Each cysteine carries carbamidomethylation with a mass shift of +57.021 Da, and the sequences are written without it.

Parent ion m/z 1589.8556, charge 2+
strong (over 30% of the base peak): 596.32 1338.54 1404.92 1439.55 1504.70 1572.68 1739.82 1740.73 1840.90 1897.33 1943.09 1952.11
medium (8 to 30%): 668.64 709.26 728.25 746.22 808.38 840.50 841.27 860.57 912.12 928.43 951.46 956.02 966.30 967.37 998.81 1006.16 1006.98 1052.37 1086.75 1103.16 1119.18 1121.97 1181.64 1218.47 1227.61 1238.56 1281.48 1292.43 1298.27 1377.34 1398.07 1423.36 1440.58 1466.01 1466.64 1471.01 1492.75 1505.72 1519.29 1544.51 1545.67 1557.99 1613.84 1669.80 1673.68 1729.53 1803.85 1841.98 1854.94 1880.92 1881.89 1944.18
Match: AAVKGYLGPEQLPDCLKGCDVVVIPAGVPR
Match confidence: 0.90
Calculated mass: 3177.6679 Da; Precursor mass error: +9.1 ppm; Protein: Malate dehydrogenase, mitochondrial (MDH2, P40926); Position in protein: 75-104; Taxon: Homo sapiens; Residues whose order the peaks leave open: A1-L7, G8-L12, C15-L16, C19-V22, P25-R30
Assignments: y6 at 596.32, y7 at 709.26, y8 at 808.38, y12 at 1281.48, y13 at 1338.54, y14 at 1466.64, y16 at 1739.82, y17 at 1854.94, y18 at 1952.11, y23^2+ at 1238.56, b12 at 1227.61, b14 at 1439.55, b17 at 1840.90, b9-NH3 at 840.50, b18-NH3 at 1880.92, b27^2+ or y26^2+ at 1404.92, b14 13C at 1440.58, y16 13C at 1740.73, b17 13C at 1841.98, b18-NH3 13C at 1881.89

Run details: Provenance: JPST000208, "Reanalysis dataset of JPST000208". Sample from Homo sapiens. Sample conditions: material: cultured cells; health: colorectal cancer; mixed cell lines: SW480 (non-metastatic) and SW620 (metastatic). Protease used: trypsin. Spectra from LTQ Orbitrap Velos. The fragment scans are low resolution (about ±0.5 m/z).